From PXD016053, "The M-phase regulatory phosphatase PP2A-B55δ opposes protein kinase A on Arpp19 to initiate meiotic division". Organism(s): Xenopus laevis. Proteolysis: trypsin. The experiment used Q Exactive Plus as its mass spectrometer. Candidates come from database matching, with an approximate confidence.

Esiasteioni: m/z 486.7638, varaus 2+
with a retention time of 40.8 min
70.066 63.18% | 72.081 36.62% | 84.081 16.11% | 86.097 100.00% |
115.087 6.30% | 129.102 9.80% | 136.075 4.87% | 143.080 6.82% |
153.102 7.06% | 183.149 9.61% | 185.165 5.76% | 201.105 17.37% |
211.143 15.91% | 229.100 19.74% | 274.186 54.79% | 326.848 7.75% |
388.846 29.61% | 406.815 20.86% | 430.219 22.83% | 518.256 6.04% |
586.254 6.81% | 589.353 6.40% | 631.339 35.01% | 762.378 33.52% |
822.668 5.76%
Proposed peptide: LPMLEDVR
ID confidence: confident, 99%
Also possible: nothing close
Mods: none; Precursor mass error: +2.1 ppm; Explained intensity: 77%; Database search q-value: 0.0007; Measured neutral mass: 971.513 Da; Order taken from the database: E5-D6, V7-R8
Ions assigned:
70.066 63.18% Imm-P | 72.081 36.62% Imm-V | 84.081 16.11% ? | 86.097 100.00% Imm-L/I |
115.087 6.30% ? | 129.102 9.80% ? | 136.075 4.87% ? | 143.080 6.82% ? |
153.102 7.06% ? | 183.149 9.61% a2 | 185.165 5.76% ? | 201.105 17.37% int(PM-28) |
211.143 15.91% b2 | 229.100 19.74% int(PM) | 274.186 54.79% y2 | 326.848 7.75% ? |
388.846 29.61% ? | 406.815 20.86% ? | 430.219 22.83% y7(2+) | 518.256 6.04% y4 |
586.254 6.81% int(PMLED) | 589.353 6.40% ? | 631.339 35.01% y5 | 762.378 33.52% y6 |
822.668 5.76% ?